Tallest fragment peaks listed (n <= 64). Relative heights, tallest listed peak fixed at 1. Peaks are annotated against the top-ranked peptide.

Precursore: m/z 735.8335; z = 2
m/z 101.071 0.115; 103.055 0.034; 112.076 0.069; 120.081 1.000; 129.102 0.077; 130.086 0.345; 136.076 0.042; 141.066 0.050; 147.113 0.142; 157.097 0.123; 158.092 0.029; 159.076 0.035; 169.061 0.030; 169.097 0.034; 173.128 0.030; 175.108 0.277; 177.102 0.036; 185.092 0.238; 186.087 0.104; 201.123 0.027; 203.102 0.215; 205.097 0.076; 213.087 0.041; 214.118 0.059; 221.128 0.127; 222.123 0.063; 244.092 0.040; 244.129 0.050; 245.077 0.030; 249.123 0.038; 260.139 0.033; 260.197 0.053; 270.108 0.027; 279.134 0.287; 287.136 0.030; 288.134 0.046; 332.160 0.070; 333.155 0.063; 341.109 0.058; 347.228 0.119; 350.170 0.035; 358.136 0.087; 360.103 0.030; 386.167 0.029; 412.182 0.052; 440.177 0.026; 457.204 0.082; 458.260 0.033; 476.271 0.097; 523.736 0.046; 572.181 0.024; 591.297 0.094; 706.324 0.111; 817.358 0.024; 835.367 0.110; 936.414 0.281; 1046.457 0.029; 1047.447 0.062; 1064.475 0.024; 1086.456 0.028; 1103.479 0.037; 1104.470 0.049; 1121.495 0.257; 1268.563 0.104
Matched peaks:
m/z 147.113: y1
m/z 260.197: y2
m/z 347.228: y3
m/z 476.271: y4
m/z 591.297: y5
m/z 706.324: y6
m/z 835.367: y7
m/z 936.414: y8
m/z 1064.475: y9
m/z 1121.495: y10
m/z 1268.563: y11
m/z 203.102: b2
m/z 350.170: b3
m/z 129.102: y1-H2O
m/z 130.086: y1-NH3
m/z 458.260: y4-H2O
m/z 817.358: y7-H2O
m/z 1046.457: y9-H2O
m/z 1047.447: y9-NH3
m/z 523.736: y9-H2O++
m/z 1103.479: y10-H2O
m/z 1104.470: y10-NH3
m/z 185.092: b2-H2O
m/z 332.160: b3-H2O
m/z 175.108: a2
m/z 158.092: GQ-CO internal
m/z 173.128: SL-CO internal
m/z 177.102: FG-CO internal
m/z 186.087: GQ internal
m/z 201.123: SL internal
m/z 205.097: FG internal
m/z 221.128: TF-CO internal
m/z 245.077: ED internal
m/z 249.123: TF internal
m/z 287.136: GQT internal
m/z 333.155: FGQ internal
m/z 360.103: EDD internal
m/z 101.071: immonium Q
m/z 120.081: immonium F
Assignment: TTFGQTEDDESLK 99%
Theoretical neutral mass: 1469.6522 Da; Error: +0.2 ppm; Matched intensity: 76%; Cleavages seen: 11 of 12; Source protein: Peptidyl-prolyl cis-trans isomerase (rot, P29820); Protein positions: 112-124; Measured neutral mass: 1469.652 Da; Cleavage: one end was not made by the enzyme; Order taken from the database: none

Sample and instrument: Sample source (organism): Synechococcus elongatus PCC 7942 = FACHB-805. The sample: strain: PCC 7942; material: isolated thylakoid membranes; genotype: wild type; medium: BG11; treatment: growth light (40 µmol photons m-2 s-1); time: 14 days. The protease used was trypsin. Mass spectrometer used: Q Exactive.